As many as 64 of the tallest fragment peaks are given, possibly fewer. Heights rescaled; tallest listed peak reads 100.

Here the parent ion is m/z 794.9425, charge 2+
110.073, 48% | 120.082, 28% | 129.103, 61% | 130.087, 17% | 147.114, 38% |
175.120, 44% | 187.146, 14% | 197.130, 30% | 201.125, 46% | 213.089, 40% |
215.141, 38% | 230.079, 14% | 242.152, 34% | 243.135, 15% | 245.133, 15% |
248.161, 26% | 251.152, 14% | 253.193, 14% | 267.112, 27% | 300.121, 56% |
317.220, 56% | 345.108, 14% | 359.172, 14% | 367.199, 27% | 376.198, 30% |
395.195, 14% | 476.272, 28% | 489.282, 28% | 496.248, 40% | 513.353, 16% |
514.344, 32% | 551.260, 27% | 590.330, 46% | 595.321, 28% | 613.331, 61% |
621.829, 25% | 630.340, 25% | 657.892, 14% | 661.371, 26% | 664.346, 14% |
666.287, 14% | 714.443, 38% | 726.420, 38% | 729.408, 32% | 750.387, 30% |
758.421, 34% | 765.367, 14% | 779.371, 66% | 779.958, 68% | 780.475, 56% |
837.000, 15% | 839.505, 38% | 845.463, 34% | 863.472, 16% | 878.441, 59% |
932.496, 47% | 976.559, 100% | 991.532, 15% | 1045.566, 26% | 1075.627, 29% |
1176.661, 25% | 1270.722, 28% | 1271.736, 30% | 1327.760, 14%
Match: PDSLTVHLIHEVTK
Assignment confidence: near certain
Mods: none
Theoretical neutral mass: 1587.8621 Da
Error: +5.3 ppm
Intensity explained: 40%
Cleavages seen: 12 of 13
Taxon: Homo sapiens
Precursor neutral mass: 1587.870 Da
Residues the ladder does not order: P1-D2
Annotated peaks:
110.073, 48% "imm. H" | 120.082, 28% "none" | 129.103, 61% "y(1)-H2O" | 130.087, 17% "y(1)-NH3" | 147.114, 38% "y(1)" |
175.120, 44% "none" | 187.146, 14% "none" | 197.130, 30% "none" | 201.125, 46% "none" | 213.089, 40% "b(2)" |
215.141, 38% "none" | 230.079, 14% "none" | 242.152, 34% "none" | 243.135, 15% "none" | 245.133, 15% "none" |
248.161, 26% "y(2)" | 251.152, 14% "none" | 253.193, 14% "none" | 267.112, 27% "none" | 300.121, 56% "b(3)" |
317.220, 56% "none" | 345.108, 14% "none" | 359.172, 14% "none" | 367.199, 27% "none" | 376.198, 30% "none" |
395.195, 14% "b(4)-H2O" | 476.272, 28% "y(4)" | 489.282, 28% "none" | 496.248, 40% "b(5)-H2O" | 513.353, 16% "none" |
514.344, 32% "none" | 551.260, 27% "none" | 590.330, 46% "none" | 595.321, 28% "y(5)-H2O" | 613.331, 61% "b(6)" |
621.829, 25% "b(11)++" | 630.340, 25% "none" | 657.892, 14% "none" | 661.371, 26% "none" | 664.346, 14% "none" |
666.287, 14% "none" | 714.443, 38% "none" | 726.420, 38% "y(6)" | 729.408, 32% "none" | 750.387, 30% "b(7)" |
758.421, 34% "none" | 765.367, 14% "none" | 779.371, 66% "none" | 779.958, 68% "none" | 780.475, 56% "none" |
837.000, 15% "none" | 839.505, 38% "y(7)" | 845.463, 34% "b(8)-H2O" | 863.472, 16% "b(8)" | 878.441, 59% "none" |
932.496, 47% "none" | 976.559, 100% "b(9)" | 991.532, 15% "none" | 1045.566, 26% "none" | 1075.627, 29% "y(9)" |
1176.661, 25% "y(10)" | 1270.722, 28% "none" | 1271.736, 30% "y(11)-H2O" | 1327.760, 14% "none"

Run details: Taxon: Homo sapiens. Fragmentation was carried out by HCD.